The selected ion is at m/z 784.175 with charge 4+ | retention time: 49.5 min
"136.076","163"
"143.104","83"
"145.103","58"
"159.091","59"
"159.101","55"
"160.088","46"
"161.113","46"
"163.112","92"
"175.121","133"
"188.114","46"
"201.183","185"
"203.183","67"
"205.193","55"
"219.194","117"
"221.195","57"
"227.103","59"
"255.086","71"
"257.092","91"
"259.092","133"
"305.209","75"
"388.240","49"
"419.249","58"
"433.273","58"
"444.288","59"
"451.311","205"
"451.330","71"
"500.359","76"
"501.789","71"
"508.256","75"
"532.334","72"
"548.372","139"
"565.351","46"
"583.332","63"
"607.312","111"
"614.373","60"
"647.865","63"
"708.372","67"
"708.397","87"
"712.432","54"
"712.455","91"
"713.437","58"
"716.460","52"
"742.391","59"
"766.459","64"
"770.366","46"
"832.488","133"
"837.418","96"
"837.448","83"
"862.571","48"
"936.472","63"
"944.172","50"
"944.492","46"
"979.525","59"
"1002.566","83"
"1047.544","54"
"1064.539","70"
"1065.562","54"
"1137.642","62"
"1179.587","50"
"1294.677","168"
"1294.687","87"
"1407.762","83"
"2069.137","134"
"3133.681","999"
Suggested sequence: (+304.21)-RLEELGYELK(+304.21)DDQVESLFWR
Est. probability: 99%
Other candidates: nothing close
Protein: 2-isopropylmalate synthase (Ahy_A09g041734, A0A445BDM9); Residues: 427-446; Order not fixed by the main ion series: R1-E4, L5-G6, K10-D11, S16-L17, F18-W19
Explained peaks:
- imm(Y), 136.076
- imm(W), 159.091
- y1, 175.121
- cleaved tag, 305.209
- b6++, 501.789
- y3, 508.256
- b7++, 583.332
- y5, 708.372
- b4, 832.488
- y6, 837.418
- y7, 936.472
- b6, 1002.566
- y8-NH3, 1047.544
- y8, 1064.539
- y9, 1179.587
- b8, 1294.687
- b9, 1407.762

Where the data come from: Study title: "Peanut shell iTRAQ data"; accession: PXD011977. Origin (species): Arachis hypogaea. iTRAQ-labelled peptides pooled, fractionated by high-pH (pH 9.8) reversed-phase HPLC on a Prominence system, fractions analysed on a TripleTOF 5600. Sample details: run type: fraction series; material: shell; extract: high-pH reversed-phase peptide fraction; itraq channels: mixed treatment conditions. Enzyme: trypsin. Spectrometer: TripleTOF 5600.